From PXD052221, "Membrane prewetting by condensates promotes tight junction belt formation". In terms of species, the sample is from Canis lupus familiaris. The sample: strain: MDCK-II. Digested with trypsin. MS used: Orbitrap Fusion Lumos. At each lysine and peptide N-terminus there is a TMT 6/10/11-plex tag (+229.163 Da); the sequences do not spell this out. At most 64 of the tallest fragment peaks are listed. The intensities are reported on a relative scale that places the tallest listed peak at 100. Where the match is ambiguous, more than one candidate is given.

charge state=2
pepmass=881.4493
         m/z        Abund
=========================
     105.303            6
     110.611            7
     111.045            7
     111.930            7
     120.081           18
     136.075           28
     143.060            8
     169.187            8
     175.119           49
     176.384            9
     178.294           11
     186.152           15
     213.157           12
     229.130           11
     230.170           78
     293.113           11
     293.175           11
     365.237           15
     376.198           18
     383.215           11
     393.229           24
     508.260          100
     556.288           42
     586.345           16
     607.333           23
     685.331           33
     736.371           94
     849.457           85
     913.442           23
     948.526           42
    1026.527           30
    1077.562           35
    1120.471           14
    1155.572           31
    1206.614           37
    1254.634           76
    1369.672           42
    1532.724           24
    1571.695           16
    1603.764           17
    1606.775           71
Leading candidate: YDVEIVEEYFAR (prob. 99%)
PTMs: only the fixed ones | Molecular formula: C79[13C]4H121N16[15N]O25 | Calculated monoisotopic mass: 1760.8824 Da | Precursor mass error: +0.9 ppm | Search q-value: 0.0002 | Precursor neutral mass: 1760.884 Da | Stretches of unproven order: F10-A11
Annotation: 120.08: imm. F, 136.08: imm. Y, 175.12: y(1), 229.13: y(2)-NH3, 230.17: whole tag, 293.11: internal-EY, 365.24: a(1), 376.20: y(3)-NH3, 393.23: b(1), 508.26: b(2), 556.29: y(4), 607.33: b(3), 685.33: y(5), 736.37: b(4), 849.46: b(5), 913.44: y(7), 948.53: b(6), 1026.53: y(8), 1077.56: b(7), 1155.57: y(9), 1206.61: b(8), 1254.63: y(10), 1369.67: b(9)